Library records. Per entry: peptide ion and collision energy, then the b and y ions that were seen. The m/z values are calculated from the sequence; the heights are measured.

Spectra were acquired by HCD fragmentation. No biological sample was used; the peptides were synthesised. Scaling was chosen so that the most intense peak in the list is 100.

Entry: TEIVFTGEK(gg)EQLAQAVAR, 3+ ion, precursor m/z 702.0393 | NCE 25
175.1190  6 y1
231.0975  96 b2
246.1561  14 y2
272.6637  1 y5²⁺
308.1823  1 y6²⁺
344.1816  61 b3
345.2245  10 y3
416.2616  21 y4
428.7536  1 y8²⁺
443.2500  22 b4
544.3202  31 y5
590.3184  5 b5
614.3439  12 y10²⁺
615.3573  51 y6
624.8090  1 b10²⁺
678.8651  5 y11²⁺
688.8383  3 b11²⁺
691.3661  4 b6
707.3759  32 y12²⁺
728.4413  25 y7
745.3803  2 b12²⁺
748.3876  1 b7
757.8997  53 y13²⁺
780.8989  1 b13²⁺
831.4339  100 y14²⁺
856.4999  17 y8
877.4302  2 b8
880.9681  67 y15²⁺
937.5101  46 y16²⁺
985.5425  16 y9
1002.0314  2 y17²⁺
1119.5681  3 b9
1227.6804  5 y10
1248.6107  2 b10
1376.6692  1 b11
1413.7445  3 y12
1514.7921  1 y13

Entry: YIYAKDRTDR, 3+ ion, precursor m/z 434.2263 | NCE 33
175.1190  30 y1
274.1510  10 y4²⁺
277.1547  3 b2
391.1936  4 y3
395.7119  4 y6²⁺
431.2305  18 y7²⁺
512.7621  100 y8²⁺
547.2947  2 y4
569.3042  24 y9²⁺

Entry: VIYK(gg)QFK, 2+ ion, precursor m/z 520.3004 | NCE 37
147.1128  16 y1
213.1598  30 b2
294.1812  15 y2
414.2242  7 y5²⁺
422.2398  38 y3
470.7662  2 y6²⁺
664.3777  44 y4
827.4410  100 y5
940.5251  16 y6

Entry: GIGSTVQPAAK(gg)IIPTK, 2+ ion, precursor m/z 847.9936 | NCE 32
147.1128  6 y1
171.1128  9 b2
228.1343  10 b3
248.1605  8 y2
315.1663  4 b4
345.2133  58 y3
416.2140  3 b5
458.2973  12 y4
515.2824  3 b6
526.8268  5 y9²⁺
571.3813  5 y5
643.3409  4 b7
762.9409  1 y14²⁺
813.5193  6 y6
819.4828  8 y15²⁺
884.5564  5 y7
955.5935  6 y8
1052.6462  100 y9
1124.6058  2 b11
1180.7048  22 y10
1237.6899  3 b12
1279.7732  12 y11
1350.7739  4 b13
1380.8209  5 y12
1524.8744  2 y14

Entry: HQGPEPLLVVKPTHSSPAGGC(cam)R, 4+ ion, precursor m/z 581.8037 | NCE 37
175.1190  21 y1
266.1248  37 b2
275.1244  6 b5²⁺
309.1448  23 y6²⁺
323.1462  13 b3
323.6508  16 b6²⁺
449.1925  28 y4
464.7063  18 y9²⁺
520.2296  33 y5
549.2416  100 b5
563.7565  42 y11²⁺
617.2824  92 y6
627.8040  26 y12²⁺
677.3383  9 y13²⁺
698.9010  7 b13²⁺
704.3145  35 y7
726.8724  10 y14²⁺
759.3784  68 b7
783.4145  15 y15²⁺
791.3464  48 y8
872.4625  25 b8
928.4054  11 y9
971.5309  9 b9
1029.4530  6 y10
1126.5059  73 y11

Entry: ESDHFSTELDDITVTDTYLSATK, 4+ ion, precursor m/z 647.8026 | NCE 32
147.1128  26 y1
217.0819  70 b2
248.1605  9 y2
406.2296  28 y4
467.1829  19 b8²⁺
469.1678  19 b4
500.2533  9 y9²⁺
519.3137  35 y5
523.7249  12 b9²⁺
581.2384  19 b10²⁺
616.2361  42 b5
682.3770  26 y6
703.2682  19 b6
745.8177  35 b13²⁺
783.4247  33 y7
804.3159  19 b7
933.3585  100 b8
999.4993  67 y9
1046.4425  30 b9
1098.5677  19 y10
1161.4695  30 b10
1199.6154  16 y11
1276.4965  86 b11

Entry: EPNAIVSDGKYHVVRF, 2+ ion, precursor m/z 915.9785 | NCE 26
227.1026  4 b2
322.1874  23 y2
341.1456  6 b3
412.1827  38 b4
421.2558  25 y3
520.3242  21 y4
525.2667  47 b5
604.3146  7 y10²⁺
624.3351  28 b6
653.8488  16 y11²⁺
657.3831  30 y5
710.3908  20 y12²⁺
711.3672  5 b7
745.9094  20 y13²⁺
802.9308  34 y14²⁺
820.4464  32 y6
826.3941  15 b8
833.4390  33 b15²⁺
851.4572  89 y15²⁺
948.5414  4 y7
1005.5629  70 y8
1011.5106  4 b10
1120.5898  22 y9
1174.5739  8 b11
1207.6218  100 y10
1306.6902  98 y11
1311.6328  6 b12
1419.7743  24 y12
1490.8114  6 y13
1509.7697  4 b14
1604.8544  3 y14

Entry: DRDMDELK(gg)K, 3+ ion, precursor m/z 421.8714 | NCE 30
147.1128  21 y1
194.0848  1 b3²⁺
272.1353  8 b2
317.1185  6 b5²⁺
381.6398  2 b6²⁺
387.1623  56 b3
389.2507  8 y2
502.3347  3 y3
518.2028  39 b4
631.3774  5 y4
633.2297  100 b5
746.4043  4 y5
762.2723  70 b6
875.3564  41 b7

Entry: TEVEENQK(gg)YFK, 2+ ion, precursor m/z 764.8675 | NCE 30
147.1128  13 y1
231.0975  100 b2
294.1812  17 y2
330.1660  17 b3
457.2445  15 y3
459.2086  7 b4
535.7669  3 y7²⁺
588.2512  2 b5
600.2882  5 y8²⁺
649.8224  11 y9²⁺
699.3824  12 y4
714.3437  2 y10²⁺
827.4410  8 y5
830.3527  2 b7
941.4839  23 y6
1070.5265  31 y7
1072.4906  4 b8
1199.5691  36 y8
1235.5538  1 b9
1298.6376  22 y9